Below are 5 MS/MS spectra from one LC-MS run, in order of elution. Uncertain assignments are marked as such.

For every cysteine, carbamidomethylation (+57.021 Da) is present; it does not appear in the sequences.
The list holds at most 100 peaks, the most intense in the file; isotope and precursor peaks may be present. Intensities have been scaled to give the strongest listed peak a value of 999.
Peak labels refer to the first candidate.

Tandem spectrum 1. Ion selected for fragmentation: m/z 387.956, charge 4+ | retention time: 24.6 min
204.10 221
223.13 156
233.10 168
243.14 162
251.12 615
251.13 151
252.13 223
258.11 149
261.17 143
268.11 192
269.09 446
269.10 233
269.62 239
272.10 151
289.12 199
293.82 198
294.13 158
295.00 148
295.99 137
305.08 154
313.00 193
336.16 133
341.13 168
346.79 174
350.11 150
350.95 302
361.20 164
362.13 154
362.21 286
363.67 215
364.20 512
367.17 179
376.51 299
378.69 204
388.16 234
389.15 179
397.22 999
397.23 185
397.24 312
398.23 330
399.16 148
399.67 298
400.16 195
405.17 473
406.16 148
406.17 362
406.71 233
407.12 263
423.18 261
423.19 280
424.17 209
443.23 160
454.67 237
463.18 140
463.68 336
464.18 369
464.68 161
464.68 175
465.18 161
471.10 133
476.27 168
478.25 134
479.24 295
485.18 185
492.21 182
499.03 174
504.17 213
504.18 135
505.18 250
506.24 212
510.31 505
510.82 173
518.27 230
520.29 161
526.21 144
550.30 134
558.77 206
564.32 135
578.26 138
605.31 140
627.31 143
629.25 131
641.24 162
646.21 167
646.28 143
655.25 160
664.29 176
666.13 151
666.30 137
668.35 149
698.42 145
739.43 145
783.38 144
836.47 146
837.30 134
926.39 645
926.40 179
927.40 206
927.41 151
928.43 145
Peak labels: y3 +HLK = 397.22 | y4 +I = 510.31 | y7++ +FDI = 443.23 | b3 +ERH = 423.19 | b6 +PGS = 664.29 | b8 +FD = 926.39 | b8++ = 464.18 | y2-NH3 = 243.14 | b2-H2O = 268.11 | b2-NH3 = 269.09 | b3-H2O = 405.17 | a2 = 258.11 | b4 or b9++ = 520.29
Shortlist:
  ERHPGSFDIIHLK	45%
  other	55%

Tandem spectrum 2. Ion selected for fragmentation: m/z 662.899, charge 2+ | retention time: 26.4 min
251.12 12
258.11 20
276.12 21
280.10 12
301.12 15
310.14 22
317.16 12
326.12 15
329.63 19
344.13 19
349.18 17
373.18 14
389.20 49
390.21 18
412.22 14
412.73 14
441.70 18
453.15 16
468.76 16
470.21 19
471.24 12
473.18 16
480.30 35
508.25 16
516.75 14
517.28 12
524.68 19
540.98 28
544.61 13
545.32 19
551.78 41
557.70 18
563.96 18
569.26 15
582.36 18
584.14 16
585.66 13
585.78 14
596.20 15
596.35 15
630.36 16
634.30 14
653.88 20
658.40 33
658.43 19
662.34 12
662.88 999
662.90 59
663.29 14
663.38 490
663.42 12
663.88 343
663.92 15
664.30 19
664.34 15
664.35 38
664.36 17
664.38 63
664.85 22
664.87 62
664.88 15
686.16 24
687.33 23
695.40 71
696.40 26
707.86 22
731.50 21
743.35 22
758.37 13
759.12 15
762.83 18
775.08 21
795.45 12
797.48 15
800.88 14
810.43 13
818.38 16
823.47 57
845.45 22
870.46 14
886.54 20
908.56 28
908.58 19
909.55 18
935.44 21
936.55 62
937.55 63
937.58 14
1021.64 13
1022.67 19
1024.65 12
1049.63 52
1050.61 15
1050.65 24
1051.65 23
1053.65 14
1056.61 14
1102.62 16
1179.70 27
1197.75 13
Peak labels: y2 +EK = 276.12 | y3 +I = 389.20 | y5 +QL = 630.36 | y7 +TN = 845.45 | b4 = 480.30 | b6 +TN = 695.40 | b7 +Q = 823.47 | b8 +L = 936.55 | b9 +I = 1049.63 | y2-H2O = 258.11 | b3-H2O = 349.18 | precursor-H2O++ = 653.88 | y3 isotope = 390.21 | b6 isotope = 696.40 | b9 isotope = 1050.61
Shortlist:
  RLPITNQLIEK	85%
  other	15%
Modified residues: none
Formula: C59H105N17O17

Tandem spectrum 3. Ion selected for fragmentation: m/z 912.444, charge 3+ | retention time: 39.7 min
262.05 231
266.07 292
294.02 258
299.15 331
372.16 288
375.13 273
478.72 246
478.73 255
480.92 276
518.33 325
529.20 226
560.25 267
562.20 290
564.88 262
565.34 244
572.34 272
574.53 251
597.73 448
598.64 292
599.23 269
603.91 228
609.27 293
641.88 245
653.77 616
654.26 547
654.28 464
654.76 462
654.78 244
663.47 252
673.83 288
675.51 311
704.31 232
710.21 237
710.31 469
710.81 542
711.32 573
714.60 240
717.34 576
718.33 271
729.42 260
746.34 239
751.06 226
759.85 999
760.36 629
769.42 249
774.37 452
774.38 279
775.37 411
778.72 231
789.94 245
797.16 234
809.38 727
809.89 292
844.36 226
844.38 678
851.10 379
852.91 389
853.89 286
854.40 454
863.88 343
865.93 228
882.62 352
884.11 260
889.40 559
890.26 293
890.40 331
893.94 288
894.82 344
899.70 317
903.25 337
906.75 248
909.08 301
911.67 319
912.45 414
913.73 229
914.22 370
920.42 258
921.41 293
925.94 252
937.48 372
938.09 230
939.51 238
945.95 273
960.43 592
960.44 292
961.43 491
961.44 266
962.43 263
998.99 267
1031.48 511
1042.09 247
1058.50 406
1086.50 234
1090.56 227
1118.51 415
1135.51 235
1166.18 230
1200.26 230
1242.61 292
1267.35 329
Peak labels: no assignments
Shortlist: unidentified

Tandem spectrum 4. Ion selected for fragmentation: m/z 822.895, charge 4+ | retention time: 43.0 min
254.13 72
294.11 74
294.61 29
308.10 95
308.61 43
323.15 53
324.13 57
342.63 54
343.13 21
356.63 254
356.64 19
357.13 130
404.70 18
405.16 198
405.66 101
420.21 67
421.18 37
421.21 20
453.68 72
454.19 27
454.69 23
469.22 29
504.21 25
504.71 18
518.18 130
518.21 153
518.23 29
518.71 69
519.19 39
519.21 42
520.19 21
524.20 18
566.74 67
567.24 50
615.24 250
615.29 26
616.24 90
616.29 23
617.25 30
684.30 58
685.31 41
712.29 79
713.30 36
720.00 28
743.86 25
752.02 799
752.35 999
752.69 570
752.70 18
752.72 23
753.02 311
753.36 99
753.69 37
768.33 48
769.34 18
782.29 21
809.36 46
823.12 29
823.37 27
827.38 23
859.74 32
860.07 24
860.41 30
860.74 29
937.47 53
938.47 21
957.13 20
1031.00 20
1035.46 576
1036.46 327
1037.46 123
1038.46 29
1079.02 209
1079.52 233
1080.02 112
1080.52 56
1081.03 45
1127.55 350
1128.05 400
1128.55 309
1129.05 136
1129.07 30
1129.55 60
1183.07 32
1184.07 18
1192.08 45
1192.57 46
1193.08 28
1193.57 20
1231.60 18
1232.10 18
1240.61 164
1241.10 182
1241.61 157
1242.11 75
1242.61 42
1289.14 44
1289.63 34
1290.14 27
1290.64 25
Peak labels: no assignments
Shortlist: unidentified

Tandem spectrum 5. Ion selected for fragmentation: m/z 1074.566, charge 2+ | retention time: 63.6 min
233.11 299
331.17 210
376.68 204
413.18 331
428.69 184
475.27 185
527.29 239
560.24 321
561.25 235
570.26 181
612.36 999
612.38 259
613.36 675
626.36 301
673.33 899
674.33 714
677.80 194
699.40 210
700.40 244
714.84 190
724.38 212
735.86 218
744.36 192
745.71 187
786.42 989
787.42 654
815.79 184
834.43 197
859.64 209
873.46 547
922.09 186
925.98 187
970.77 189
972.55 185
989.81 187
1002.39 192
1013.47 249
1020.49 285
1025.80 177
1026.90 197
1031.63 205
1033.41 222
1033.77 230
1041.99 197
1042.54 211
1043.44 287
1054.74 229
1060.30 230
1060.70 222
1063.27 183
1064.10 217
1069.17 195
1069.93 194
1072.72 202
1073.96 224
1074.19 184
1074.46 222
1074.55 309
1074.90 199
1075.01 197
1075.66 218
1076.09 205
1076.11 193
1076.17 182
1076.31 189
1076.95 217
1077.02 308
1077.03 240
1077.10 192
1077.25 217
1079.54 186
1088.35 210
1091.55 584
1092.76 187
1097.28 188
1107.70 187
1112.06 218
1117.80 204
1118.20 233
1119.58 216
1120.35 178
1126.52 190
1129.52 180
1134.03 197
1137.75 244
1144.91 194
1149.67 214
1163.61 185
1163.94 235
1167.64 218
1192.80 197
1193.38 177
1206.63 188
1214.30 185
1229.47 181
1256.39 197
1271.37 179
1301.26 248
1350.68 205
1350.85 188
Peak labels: no assignments
Shortlist: unassigned

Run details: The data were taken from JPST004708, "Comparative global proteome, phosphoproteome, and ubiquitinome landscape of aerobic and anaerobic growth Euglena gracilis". The sample comes from Euglena gracilis. enzyme=trypsin. Expect fragment mass errors of up to 0.5 m/z.